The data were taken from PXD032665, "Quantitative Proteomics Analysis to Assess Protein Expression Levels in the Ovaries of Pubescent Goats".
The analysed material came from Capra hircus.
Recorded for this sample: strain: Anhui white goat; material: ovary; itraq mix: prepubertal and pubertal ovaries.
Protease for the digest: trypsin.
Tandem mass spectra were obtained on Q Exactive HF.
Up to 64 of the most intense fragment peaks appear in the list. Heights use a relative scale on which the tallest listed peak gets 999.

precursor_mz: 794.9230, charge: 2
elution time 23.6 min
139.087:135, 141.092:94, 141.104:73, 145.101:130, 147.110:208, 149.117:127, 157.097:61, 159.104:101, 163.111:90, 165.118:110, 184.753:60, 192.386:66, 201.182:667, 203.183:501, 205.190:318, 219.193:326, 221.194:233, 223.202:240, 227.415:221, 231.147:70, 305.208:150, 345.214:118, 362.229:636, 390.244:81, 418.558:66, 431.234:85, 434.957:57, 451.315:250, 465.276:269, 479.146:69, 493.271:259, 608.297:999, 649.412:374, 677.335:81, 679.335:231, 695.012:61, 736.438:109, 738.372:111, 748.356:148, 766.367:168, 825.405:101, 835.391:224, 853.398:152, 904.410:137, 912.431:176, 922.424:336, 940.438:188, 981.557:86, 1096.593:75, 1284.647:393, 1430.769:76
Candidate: [iTRAQ8plex]-GMDASSSPTK[iTRAQ8plex]
Match confidence: 99%
Calculated monoisotopic mass: 1587.8388 Da
Share of listed intensity explained: 49%
Neutral mass: 1587.831 Da
Order taken from the database: P8-T9
Peak annotations:
305.208,whole tag
362.229,b1+
451.315,y1+
465.276,a2+
493.271,b2+
608.297,b3+
649.412,y3+
679.335,b4+
736.438,y4+
738.372,a5+
748.356,b5-H2O+
766.367,b5+
825.405,a6+
835.391,b6-H2O+
853.398,b6+
912.431,a7+
922.424,b7-H2O+
940.438,b7+
981.557,y7+